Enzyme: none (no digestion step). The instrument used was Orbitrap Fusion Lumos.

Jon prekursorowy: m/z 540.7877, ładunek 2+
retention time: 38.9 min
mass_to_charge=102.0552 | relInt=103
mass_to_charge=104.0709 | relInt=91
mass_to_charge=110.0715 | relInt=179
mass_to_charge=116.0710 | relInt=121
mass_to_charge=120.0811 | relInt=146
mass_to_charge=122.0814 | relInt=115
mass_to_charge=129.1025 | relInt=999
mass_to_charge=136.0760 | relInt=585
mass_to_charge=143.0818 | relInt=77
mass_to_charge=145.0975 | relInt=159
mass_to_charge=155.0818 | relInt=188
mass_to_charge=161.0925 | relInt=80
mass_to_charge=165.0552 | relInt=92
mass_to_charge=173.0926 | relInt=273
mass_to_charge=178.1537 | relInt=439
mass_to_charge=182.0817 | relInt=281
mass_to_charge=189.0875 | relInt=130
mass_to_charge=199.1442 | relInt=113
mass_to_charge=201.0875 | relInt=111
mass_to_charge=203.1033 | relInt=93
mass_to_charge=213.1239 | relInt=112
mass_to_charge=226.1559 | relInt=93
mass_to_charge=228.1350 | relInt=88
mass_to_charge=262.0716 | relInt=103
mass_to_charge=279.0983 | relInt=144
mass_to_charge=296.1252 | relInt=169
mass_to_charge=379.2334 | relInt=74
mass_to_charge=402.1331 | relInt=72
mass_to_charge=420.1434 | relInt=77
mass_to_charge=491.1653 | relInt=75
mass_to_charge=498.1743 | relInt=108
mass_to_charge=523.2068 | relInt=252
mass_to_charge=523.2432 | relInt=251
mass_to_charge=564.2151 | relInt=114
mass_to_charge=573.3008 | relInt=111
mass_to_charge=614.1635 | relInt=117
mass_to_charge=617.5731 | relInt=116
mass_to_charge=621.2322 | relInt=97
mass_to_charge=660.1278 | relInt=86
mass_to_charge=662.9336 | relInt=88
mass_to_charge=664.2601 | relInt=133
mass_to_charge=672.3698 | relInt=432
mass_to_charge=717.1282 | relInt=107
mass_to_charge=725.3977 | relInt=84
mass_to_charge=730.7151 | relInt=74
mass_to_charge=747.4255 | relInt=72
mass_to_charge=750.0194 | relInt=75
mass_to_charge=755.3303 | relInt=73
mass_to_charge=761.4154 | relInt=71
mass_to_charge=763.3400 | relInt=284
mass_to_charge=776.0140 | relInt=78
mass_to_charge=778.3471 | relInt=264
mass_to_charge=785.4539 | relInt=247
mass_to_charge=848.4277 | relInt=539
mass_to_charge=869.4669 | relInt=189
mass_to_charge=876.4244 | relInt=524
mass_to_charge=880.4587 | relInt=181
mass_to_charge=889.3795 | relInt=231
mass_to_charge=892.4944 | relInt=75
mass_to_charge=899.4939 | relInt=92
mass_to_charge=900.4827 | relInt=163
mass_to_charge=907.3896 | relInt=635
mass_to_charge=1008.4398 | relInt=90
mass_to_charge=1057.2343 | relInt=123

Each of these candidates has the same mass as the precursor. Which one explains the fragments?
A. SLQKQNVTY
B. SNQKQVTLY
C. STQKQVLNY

Choose C, STQKQVLNY.

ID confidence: 99%
Explained peaks: y1 at 182.0817, y2 at 296.1252, y7 at 892.4944, b2 at 189.0875, b5 at 573.3008, b6 at 672.3698, b7 at 785.4539, b8 at 899.4939, y2-17 at 279.0983, a2 at 161.0925, immonium Y at 136.0760